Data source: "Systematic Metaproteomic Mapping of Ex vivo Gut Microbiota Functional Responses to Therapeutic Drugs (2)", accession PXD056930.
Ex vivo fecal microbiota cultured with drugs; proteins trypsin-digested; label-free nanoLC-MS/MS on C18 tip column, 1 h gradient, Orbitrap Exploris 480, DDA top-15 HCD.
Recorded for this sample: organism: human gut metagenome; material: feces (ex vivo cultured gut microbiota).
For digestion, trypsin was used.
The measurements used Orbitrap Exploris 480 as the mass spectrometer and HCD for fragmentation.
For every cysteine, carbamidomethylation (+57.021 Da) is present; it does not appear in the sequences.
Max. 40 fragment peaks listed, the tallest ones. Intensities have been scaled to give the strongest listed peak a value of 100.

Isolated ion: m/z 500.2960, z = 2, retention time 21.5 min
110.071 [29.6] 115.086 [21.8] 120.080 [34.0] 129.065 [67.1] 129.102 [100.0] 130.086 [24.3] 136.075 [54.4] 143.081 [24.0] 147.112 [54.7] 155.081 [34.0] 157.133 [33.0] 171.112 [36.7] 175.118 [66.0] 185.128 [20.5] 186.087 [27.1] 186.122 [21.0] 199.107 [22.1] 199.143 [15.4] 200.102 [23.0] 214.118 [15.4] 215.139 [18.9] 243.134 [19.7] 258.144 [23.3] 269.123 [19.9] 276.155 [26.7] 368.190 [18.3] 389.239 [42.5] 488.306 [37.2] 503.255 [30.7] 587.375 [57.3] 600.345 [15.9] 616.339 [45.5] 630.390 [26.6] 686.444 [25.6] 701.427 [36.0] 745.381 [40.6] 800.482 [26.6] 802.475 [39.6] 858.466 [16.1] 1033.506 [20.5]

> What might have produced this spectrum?
AGANVVVLEK
Est. probability: 99%
Other candidates: nothing close

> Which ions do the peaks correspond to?
y1 +K 147.11
y2 +E 276.16
y3 +L 389.24
y4 +V 488.31
y5 +V 587.38
y6 +V 686.44
y7 +N 800.48
b2 +AG 129.07
b3 +A 200.10
y1-18 129.10
y1-17 130.09
y2-18 258.14

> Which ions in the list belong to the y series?
y1, y2, y3, y4, y5, y6 and y7.